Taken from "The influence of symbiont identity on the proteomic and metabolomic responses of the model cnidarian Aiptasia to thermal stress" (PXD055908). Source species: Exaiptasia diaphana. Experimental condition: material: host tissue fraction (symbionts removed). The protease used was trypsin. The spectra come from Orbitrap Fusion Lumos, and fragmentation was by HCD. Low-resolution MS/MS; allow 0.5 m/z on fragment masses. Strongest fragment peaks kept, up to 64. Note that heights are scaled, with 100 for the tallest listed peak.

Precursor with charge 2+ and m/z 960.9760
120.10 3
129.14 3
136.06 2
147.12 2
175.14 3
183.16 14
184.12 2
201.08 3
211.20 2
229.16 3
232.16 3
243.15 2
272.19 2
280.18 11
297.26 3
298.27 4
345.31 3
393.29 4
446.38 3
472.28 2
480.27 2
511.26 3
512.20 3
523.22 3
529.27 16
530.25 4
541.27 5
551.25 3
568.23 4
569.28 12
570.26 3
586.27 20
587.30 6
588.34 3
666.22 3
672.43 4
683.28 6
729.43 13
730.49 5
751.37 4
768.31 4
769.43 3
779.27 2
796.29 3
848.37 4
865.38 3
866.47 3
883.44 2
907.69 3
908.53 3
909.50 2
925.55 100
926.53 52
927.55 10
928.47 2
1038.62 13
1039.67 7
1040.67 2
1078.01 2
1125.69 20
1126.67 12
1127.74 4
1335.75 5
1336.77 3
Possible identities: {"C(+39.99)VDNGGPISIPVGPETLGR": "favoured, 70%", "anything else": "outside chance, 30%"}
Observed mass: 1919.937 Da
Fragment ions: y9 at 925.55 | y9 iso1 at 926.53 | y11 at 1125.69 | b6 at 586.27 | b5 at 529.27 | y10 at 1038.62 | y7 at 729.43 | b6-NH3 at 569.28 | y11 iso1 at 1126.67 | y10 iso1 at 1039.67 | b7 at 683.28 | b6 iso1 at 587.30 | y7 iso1 at 730.49 | y13 at 1335.75 | y6 at 672.43 | b6-H2O at 568.23 | b5 iso1 at 530.25 | a8 at 768.31 | y13 iso1 at 1336.77 | b7-NH3 at 666.22 | y3 at 345.31 | y2 at 232.16 | y4 at 446.38 | b9-H2O at 865.38 | y1 at 175.14 | b5-H2O at 511.26 | b6-NH3 iso1 at 570.26 | b8 at 796.29 | b4 at 472.28 | b2 at 243.15 | b8-NH3 at 779.27 | b9 at 883.44